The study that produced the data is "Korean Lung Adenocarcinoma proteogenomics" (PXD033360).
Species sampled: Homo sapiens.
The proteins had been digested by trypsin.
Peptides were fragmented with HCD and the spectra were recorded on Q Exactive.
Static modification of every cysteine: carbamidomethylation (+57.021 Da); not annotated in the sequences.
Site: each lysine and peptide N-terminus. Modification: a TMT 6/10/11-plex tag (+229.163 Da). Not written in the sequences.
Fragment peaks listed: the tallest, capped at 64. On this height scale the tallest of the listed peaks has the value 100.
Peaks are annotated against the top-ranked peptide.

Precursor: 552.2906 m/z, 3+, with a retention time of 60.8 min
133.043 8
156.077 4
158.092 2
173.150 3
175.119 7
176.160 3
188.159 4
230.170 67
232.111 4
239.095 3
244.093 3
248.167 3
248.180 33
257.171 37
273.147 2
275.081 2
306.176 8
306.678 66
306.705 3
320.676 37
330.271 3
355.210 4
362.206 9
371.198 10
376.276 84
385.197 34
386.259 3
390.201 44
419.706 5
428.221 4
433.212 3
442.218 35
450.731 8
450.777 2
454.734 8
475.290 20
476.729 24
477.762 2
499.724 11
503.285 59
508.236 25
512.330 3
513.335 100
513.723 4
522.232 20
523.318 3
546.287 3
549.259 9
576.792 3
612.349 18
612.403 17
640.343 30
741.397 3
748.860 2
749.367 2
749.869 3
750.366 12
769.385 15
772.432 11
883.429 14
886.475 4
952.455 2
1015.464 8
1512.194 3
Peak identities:
y2+	513.335
y1+	376.276
tag ion	230.170
b2+	503.285
b1+	390.201
b3++	320.676
y2++	257.171
b5++	442.218
b4++	385.197
b3+	640.343
b6++	522.232
a2+	475.290
a3+	612.349
y3+	612.403
b4+	769.385
b5+	883.429
y4+	772.432
a1+	362.206
imm. C(cam)	133.043
b6-NH3++	513.723
y5+	886.475
int(EN)	244.093
y3++	306.705
b5-H2O++	433.212
y7++	576.792
parent-H2O+++	546.287
int(NC)	275.081
Candidates, best first:
1) CLHENCVHK - 99%
PTMs: only the fixed ones
Chemical formula: C64[13C]8H117N19[15N]2O19S2
Calculated mass: 1653.8485 Da
Mass error: +0.9 ppm
Share of listed intensity explained: 69%
Bond coverage: 8 of 8
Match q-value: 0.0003
Organism: Homo sapiens
Measured neutral mass: 1653.850 Da